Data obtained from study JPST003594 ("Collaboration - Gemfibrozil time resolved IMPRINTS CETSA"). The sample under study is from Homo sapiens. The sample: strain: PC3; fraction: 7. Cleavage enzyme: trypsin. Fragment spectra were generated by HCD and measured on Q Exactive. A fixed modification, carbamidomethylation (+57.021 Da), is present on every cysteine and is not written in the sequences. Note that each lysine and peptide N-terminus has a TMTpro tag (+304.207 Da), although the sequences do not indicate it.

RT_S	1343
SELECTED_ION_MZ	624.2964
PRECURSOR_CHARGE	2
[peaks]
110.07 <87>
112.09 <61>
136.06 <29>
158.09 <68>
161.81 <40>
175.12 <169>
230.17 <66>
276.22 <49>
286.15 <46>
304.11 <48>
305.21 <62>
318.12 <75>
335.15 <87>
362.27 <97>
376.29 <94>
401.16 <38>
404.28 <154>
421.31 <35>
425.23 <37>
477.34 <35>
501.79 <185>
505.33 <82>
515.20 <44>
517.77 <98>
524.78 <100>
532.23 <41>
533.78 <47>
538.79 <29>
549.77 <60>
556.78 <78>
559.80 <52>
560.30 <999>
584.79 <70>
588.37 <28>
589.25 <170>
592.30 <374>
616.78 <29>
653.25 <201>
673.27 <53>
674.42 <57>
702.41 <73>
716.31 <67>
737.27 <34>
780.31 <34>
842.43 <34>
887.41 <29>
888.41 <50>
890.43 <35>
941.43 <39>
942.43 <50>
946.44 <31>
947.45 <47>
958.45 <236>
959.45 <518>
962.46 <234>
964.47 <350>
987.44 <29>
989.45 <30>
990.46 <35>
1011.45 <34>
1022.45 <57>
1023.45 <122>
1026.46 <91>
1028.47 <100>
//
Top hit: VTM[Oxidation]NM[Oxidation]CR, 90%
Modified residues: oxidation on M3 and oxidation on M5
Share of listed intensity explained: 22%
Bond coverage: 4 of 6
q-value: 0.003
Species: Bos taurus
Measured neutral mass: 1246.578 Da
Residues whose order the peaks leave open: M3-M5
Peak assignments:
  592.30 precursor-CH4SO^2+
  175.12 y1
  404.28 b1
  376.29 a1
  335.15 y2
  505.33 b2
  318.12 y2-NH3
  702.41 b4-CH4SO
  158.09 y1-NH3
  305.21 tag ion
  112.09 imm(R-NH3)
  532.23 y4-CH4SO
  477.34 a2
  780.31 y6-CH4SO
  588.37 b3-CH4SO